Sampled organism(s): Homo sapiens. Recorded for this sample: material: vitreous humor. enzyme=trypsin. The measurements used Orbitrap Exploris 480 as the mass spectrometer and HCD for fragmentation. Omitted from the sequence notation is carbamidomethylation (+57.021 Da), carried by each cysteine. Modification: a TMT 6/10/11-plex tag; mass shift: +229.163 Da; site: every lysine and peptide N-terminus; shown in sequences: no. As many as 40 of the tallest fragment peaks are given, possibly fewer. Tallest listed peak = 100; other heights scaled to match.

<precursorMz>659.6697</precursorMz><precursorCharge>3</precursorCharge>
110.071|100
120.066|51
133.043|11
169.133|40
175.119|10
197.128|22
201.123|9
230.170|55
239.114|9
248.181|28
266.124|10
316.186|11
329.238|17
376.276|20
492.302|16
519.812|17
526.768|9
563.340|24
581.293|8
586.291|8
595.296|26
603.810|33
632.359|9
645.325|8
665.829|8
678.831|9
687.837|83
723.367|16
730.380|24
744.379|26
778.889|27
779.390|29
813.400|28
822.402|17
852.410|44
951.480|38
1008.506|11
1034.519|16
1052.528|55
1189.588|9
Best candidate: VYACEVTHQGLSSPVT [0.99]
PTMs: only the fixed ones | Chemical formula: C83[13C]4H138N21[15N]O28S | Precursor error: -0.2 ppm | Intensity explained: 80% | Cleavages seen: 12 of 15 | Precursor neutral mass: 1975.987 Da | Peptide ends: one end was not made by the enzyme
Annotated peaks:
ion	m/z
H immonium	110.07
b(10)++	687.84
b(7)	1052.53
whole tag	230.17
y(1)	120.07
b(5)	852.41
int(PV-CO)	169.13
b(6)	951.48
b(12)-H2O++ iso1	779.39
b(12)-H2O++	778.89
b(11)++	744.38
b(8)++	595.30
b(3)	563.34
int(PV)	197.13
b(13)-H2O++	822.40
b(1)	329.24
b(7)-H2O	1034.52
b(4)	723.37
b(2)	492.30
y(3)	316.19
y(10)-H2O	1008.51
C(cam) immonium	133.04
int(HQ)	266.12
b(10)-H2O++	678.83
y(2)-H2O	201.12
int(TH)	239.11
b(8)	1189.59
b(8)-H2O++	586.29